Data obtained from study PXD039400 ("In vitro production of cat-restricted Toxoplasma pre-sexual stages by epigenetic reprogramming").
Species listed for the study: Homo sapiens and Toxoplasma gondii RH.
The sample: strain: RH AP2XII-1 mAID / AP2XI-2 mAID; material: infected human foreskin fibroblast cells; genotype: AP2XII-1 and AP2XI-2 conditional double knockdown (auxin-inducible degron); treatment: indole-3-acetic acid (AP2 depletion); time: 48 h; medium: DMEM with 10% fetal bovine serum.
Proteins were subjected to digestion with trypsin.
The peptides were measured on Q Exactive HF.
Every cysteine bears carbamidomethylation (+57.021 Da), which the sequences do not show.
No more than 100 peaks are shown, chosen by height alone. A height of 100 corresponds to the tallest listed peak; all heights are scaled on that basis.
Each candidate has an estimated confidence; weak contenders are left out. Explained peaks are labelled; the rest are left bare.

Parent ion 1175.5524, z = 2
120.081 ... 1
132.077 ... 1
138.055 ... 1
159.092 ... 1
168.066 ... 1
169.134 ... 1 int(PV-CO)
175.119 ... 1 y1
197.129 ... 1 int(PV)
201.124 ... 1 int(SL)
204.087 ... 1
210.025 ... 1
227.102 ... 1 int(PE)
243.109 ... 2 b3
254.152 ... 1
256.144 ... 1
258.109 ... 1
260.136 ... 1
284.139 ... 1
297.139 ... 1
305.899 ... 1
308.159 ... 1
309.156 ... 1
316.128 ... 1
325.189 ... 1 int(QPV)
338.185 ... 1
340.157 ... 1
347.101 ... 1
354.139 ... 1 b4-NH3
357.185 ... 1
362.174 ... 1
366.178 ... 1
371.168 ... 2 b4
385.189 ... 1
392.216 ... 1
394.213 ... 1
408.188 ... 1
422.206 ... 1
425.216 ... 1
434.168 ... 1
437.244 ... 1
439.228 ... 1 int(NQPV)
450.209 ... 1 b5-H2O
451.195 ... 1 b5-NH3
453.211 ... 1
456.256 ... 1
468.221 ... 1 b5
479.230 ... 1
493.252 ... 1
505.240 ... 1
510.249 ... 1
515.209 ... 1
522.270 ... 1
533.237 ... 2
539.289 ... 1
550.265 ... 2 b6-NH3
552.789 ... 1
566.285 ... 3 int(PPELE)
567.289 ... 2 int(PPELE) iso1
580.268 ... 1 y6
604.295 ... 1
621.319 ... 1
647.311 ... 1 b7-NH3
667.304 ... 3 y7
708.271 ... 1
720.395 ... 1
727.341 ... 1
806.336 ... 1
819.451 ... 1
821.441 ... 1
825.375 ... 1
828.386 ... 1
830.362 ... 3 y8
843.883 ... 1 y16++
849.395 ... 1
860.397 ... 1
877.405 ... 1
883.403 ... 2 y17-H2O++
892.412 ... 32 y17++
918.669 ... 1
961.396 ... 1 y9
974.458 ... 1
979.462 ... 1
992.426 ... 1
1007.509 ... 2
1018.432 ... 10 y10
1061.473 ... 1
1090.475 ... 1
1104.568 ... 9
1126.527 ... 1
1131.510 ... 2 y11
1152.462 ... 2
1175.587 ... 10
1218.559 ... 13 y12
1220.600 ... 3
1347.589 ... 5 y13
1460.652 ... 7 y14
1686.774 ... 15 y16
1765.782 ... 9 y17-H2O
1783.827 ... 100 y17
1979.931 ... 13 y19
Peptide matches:
#1 GANQPVPPELESLGMYSSSSSGR | confident
Monoisotopic mass: 2349.0907 Da; Mass error: -0.2 ppm; Protein's organism: Toxoplasma gondii; Measured neutral mass: 2349.090 Da; Order taken from the database: G1-N3, P8-E9, S18-G22